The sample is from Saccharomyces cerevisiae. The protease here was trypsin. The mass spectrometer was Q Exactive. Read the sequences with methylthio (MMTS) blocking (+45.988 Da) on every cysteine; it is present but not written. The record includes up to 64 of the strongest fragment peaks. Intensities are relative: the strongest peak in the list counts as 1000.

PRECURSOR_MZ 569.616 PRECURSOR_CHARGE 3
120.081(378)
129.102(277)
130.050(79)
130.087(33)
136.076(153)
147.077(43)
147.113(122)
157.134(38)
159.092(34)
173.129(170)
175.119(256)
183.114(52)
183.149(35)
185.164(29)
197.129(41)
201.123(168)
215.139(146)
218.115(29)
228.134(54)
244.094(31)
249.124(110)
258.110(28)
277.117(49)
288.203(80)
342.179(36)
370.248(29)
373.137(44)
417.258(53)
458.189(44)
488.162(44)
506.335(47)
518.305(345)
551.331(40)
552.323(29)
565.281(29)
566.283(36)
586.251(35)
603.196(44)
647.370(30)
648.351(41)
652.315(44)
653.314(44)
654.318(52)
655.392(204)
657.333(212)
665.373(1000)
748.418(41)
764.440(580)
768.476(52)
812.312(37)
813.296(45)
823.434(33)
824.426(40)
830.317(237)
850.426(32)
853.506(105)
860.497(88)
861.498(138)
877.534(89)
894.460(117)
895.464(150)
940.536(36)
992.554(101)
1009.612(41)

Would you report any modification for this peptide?
Yes. Modification entry: a diglycine remnant of ubiquitin on K12.

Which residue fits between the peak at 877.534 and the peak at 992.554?
Peak-to-peak difference 115.020; matches aspartate (D), residue mass 115.027.

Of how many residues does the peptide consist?
Length: 13 residues.

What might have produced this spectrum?
* LNDDQEDIVFTK[+114.0429]R (very likely)

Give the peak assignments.
120.081  immonium F
175.119  y1
228.134  b2
244.094  internal DQ
249.124  internal FT
258.110  internal QE
373.137  internal DQE
417.258  y2
458.189  b4
488.162  internal DDQE
518.305  y3
586.251  b5
648.351  y4-NH3
665.373  y4
764.440  y5
812.312  b7-H2O
813.296  b7-NH3
830.317  b7
860.497  y6-NH3
877.534  y6
992.554  y7

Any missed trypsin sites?
The peptide contains none.

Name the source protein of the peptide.
Protein DSE1 (DSE1, P40077), residues 542 to 554.

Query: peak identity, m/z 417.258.
The identity of the m/z 417.258 peak is y2: the last 2 residues (KR), charge 1+.